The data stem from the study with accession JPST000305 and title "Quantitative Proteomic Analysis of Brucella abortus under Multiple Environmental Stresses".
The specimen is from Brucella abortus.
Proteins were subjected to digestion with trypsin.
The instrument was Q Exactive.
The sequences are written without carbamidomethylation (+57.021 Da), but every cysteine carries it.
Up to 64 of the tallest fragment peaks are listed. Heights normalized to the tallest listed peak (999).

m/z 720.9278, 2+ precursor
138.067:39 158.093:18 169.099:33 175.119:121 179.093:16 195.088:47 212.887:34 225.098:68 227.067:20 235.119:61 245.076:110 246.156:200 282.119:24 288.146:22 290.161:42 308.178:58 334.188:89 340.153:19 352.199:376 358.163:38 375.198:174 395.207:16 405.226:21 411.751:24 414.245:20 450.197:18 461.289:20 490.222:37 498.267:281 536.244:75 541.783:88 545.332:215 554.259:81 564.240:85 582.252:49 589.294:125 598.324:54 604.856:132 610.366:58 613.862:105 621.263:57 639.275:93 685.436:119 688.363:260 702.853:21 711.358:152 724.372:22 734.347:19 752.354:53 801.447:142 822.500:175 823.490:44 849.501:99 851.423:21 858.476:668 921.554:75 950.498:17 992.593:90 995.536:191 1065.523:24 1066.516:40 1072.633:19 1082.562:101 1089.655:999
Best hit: TLHPAVHGGLLAVR
Probability: 99%
Modifications: none | Molecular formula: C65H109N21O16 | Precursor mass error: +3.4 ppm | Matched intensity: 37% | Cleavages seen: 7 of 13 | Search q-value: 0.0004 | Protein match: Bifunctional purine biosynthesis protein PurH (purH, Q57B71) | Protein positions: 79-92 | Species: Brucella abortus
Assignments:
y1-NH3 158.093
y1 175.119
b3-H2O 334.188
b3 352.199
HPAV internal 405.226
y8^2 411.751
y9^2 461.289
y11^2 545.332
y12^2 613.862
y7 685.436
y8 822.500
y9 921.554
y10 992.593
y11-NH3 1072.633
y11 1089.655
Further peaks fit a co-eluting peptide: EDLSHGIVVDEAR (2+, m/z 720.36): b2 245.076, y2 246.156, b3 358.163, y3 375.198, b5 582.252, y5 589.294, b6 639.275, y6 688.363, b7 752.354, y7 801.447, b8 851.423, b9 950.498, b10 1065.523, y10 1082.562